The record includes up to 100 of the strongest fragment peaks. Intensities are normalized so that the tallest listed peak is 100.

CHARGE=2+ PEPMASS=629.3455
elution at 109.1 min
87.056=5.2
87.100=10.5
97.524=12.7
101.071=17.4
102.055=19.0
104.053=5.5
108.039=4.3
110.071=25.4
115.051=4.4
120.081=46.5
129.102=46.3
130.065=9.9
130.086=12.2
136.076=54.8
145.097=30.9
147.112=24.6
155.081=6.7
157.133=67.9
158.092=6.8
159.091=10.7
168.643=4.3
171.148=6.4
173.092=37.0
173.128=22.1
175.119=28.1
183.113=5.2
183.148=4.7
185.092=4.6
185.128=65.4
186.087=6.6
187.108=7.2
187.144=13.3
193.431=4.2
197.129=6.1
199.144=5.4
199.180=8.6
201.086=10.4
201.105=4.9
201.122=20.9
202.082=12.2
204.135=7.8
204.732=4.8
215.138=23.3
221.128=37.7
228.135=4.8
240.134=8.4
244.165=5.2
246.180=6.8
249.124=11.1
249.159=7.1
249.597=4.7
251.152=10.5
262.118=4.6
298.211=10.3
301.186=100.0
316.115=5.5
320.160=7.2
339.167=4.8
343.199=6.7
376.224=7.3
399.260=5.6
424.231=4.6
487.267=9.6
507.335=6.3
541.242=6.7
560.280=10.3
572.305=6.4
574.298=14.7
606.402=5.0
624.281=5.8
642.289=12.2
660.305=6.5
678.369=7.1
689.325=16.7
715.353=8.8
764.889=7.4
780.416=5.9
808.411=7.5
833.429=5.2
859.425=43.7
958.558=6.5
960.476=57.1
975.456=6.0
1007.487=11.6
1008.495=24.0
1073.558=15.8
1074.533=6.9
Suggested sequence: ALITGIDSWPGK
Confidence in the match: 99%
Other candidates: n/a
Modifications: none
Molecular formula: C58H92N14O17
Share of listed intensity explained: 40%
Cleavages seen: 9 of 11
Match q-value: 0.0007
Neutral mass: 1256.676 Da
Termini: one end was not made by the enzyme
Order not shown by the fragments: A1-L2, G5-I6
What each peak is: 147.112: y1 | 204.135: y2 | 301.186: y3 | 487.267: y4 | 574.298: y5 | 689.325: y6 | 859.425: y8 | 960.476: y9 | 1073.558: y10 | 185.128: b2 | 298.211: b3 | 399.260: b4 | 129.102: y1-18 | 130.086: y1-17 | 187.108: y2-17 | 157.133: a2 | 159.091: immonium W

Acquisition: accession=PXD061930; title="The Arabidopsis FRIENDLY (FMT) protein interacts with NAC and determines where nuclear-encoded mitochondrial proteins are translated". Biological source: Arabidopsis thaliana. Experimental condition: material: seedlings; time: 8 days growth, 6 h biotin labelling; medium: liquid medium; extract: streptavidin-purified biotinylated proteins, on-bead trypsin digest. Digestion was done with trypsin. Mass spectrometer used: Q Exactive Plus.